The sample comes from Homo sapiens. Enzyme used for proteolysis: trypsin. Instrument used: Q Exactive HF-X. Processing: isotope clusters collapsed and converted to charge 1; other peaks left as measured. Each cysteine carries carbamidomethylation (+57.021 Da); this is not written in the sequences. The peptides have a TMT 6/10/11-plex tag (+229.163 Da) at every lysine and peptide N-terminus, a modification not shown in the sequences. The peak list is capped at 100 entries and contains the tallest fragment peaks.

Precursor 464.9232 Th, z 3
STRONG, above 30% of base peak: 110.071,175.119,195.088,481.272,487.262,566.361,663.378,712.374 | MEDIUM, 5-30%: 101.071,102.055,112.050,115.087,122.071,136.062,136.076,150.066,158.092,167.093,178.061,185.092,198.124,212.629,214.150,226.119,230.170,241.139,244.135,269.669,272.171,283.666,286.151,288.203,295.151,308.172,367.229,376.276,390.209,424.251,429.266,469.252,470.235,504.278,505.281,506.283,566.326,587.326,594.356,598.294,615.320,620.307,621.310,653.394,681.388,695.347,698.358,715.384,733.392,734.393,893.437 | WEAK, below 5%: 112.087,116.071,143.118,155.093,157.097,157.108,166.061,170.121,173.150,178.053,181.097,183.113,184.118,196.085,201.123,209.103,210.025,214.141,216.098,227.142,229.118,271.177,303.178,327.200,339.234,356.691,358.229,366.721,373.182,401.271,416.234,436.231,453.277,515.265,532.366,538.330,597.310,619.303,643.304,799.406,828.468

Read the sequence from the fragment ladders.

The precursor ion at m/z 464.9232 carries charge 3+, so its neutral mass is 1391.748 Da.

y ladder from the C-terminus, baseline water + proton = 19.018:
y1 175.119: +156.101 = R
y2 303.178: +128.059 = Q
y3 390.209: +87.031 = S
y4 487.262: +97.053 = P
y5 615.320: +128.058 = Q
y6 712.374: +97.054 = P
y7 799.406: +87.032 = S
What remains between the final y ion and the whole peptide (MH+)? 593.35 = an open gap

Beginning at a proton (1.007), read the b ions from the N-terminus:
b1 367.229: +366.222 = H with the terminal +229.16
b2 424.251: +57.022 = G
b3 481.272: +57.021 = G
b4 594.356: +113.084 = L/I
b5 681.388: +87.032 = S

The peptide assignment is HGGLSPQPSQR, for which the calculated mass is 1391.747 Da. The mass differences alone cannot distinguish L from I.

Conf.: 99%
Explained peaks: 175.119 -> y1+ | 303.178 -> y2+ | 390.209 -> y3+ | 487.262 -> y4+ | 244.135 -> y4++ | 615.320 -> y5+ | 712.374 -> y6+ | 356.691 -> y6++ | 799.406 -> y7+ | 367.229 -> b1+ | 184.118 -> b1++ | 424.251 -> b2+ | 212.629 -> b2++ | 481.272 -> b3+ | 241.139 -> b3++ | 594.356 -> b4+ | 681.388 -> b5+ | 157.108 -> y1-H2O+ | 158.092 -> y1-NH3+ | 286.151 -> y2-NH3+ | 373.182 -> y3-NH3+ | 469.252 -> y4-H2O+ | 470.235 -> y4-NH3+ | 597.310 -> y5-H2O+ | 598.294 -> y5-NH3+ | 695.347 -> y6-NH3+ | 663.378 -> b5-H2O+ | 339.234 -> a1+ | 453.277 -> a3+ | 566.361 -> a4+ | 653.394 -> a5+ | 157.097 -> internal SP-CO | 183.113 -> internal LS-H2O | 185.092 -> internal SP | 198.124 -> internal PQ-CO | 201.123 -> internal LS | 216.098 -> internal SQ | 226.119 -> internal PQ | 101.071 -> imm Q | 110.071 -> imm H | 112.087 -> imm R-NH3 | 230.170 -> tag ion